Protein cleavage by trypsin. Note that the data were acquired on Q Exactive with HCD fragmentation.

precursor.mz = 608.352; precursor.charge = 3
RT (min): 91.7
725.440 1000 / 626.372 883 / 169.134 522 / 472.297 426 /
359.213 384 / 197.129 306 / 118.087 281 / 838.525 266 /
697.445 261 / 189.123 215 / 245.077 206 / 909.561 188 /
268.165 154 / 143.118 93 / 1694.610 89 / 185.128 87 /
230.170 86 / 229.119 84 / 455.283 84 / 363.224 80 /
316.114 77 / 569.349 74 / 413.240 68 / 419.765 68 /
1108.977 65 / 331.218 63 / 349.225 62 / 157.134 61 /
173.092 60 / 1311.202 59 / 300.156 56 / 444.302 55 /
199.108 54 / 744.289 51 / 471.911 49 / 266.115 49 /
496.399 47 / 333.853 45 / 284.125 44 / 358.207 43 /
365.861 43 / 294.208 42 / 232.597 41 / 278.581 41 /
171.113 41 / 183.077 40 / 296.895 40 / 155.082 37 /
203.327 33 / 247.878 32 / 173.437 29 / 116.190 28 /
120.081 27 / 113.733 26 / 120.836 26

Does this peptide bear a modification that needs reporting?
Yes. Modification list: a TMT 6/10/11-plex tag on the N-terminus.

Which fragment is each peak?
118.087 [y1 +V] | 189.123 [y2 +A] | 359.213 [b1 +[TMT6plex]-E] | 472.297 [b2 +L] | 569.349 [b3 +P] | 626.372 [b4 +G] | 725.440 [b5 +V] | 838.525 [b6 +L] | 909.561 [b7 +A] | 171.113 [y2-H2O] | 331.218 [a1] | 444.302 [a2] | 697.445 [a5] | 155.082 [int PG] | 157.134 [int LA-CO] | 169.134 [int PV-CO] | 173.092 [int AT] | 185.128 [int LA] | 197.129 [int PV] | 199.108 [int TP] | 229.119 [int LD] | 245.077 [int DE] | 268.165 [int LPG] | 300.156 [int ALD] | 316.114 [int DEA] | 413.240 [int LALD] | 230.170 [cleaved tag]

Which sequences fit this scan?
[TMT6plex]-ELPGVLALDEATPVAV (very high, 99%)

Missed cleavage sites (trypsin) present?
No.

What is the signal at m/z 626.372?
What appears at m/z 626.372 is b4, namely the first 4 residues (ELPG), charge 1+.

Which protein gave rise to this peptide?
Phosphoglycerate kinase (KIW84_010283, A0A9D5B9J8, Pisum sativum), residues 465 to 480.